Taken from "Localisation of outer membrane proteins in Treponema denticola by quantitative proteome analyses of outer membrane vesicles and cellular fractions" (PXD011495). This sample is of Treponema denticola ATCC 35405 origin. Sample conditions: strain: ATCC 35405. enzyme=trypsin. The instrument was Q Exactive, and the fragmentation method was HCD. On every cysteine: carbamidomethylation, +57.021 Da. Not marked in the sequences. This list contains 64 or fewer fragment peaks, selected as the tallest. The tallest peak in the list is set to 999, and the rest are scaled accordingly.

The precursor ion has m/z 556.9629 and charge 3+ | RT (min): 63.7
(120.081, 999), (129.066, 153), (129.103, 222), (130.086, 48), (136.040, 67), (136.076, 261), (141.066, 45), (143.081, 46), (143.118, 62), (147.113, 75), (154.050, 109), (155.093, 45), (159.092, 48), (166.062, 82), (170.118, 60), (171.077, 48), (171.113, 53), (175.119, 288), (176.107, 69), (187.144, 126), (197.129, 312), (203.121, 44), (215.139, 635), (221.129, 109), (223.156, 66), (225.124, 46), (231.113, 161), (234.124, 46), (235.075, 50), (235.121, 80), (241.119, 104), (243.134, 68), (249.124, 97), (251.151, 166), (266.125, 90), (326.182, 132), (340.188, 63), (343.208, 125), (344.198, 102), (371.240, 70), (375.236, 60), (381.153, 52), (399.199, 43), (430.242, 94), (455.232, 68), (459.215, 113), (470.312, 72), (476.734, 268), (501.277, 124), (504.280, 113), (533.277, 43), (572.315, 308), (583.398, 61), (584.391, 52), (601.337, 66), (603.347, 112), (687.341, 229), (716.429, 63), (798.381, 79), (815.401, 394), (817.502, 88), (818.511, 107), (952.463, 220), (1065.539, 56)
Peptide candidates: {"EIFTLLHQDAASPAR": "confident"}
Theoretical neutral mass: 1667.8631 Da | Precursor error: +2.2 ppm | Explained intensity: 59% | Bond coverage: 10 of 14 | Source protein: Queuine tRNA-ribosyltransferase (tgt, Q73QK5) | Position in protein: 6-20 | Protein's organism: Treponema denticola | Observed mass: 1667.867 Da
Peak assignments:
immonium F	120.081
internal AA	143.081
y1	175.119
a2	215.139
internal FT-28	221.129
internal LH-28	223.156
b2-18	225.124
internal FT-18	231.113
b2	243.134
internal FT	249.124
internal LH	251.151
internal HQ	266.125
y3-17	326.182
y3	343.208
internal HQD	381.153
y8-18(2+)	399.199
y4	430.242
y9(2+)	476.734
y5	501.277
y10(2+)	533.277
y6	572.315
y7	687.341
y8-17	798.381
y8	815.401
y9	952.463
y10	1065.539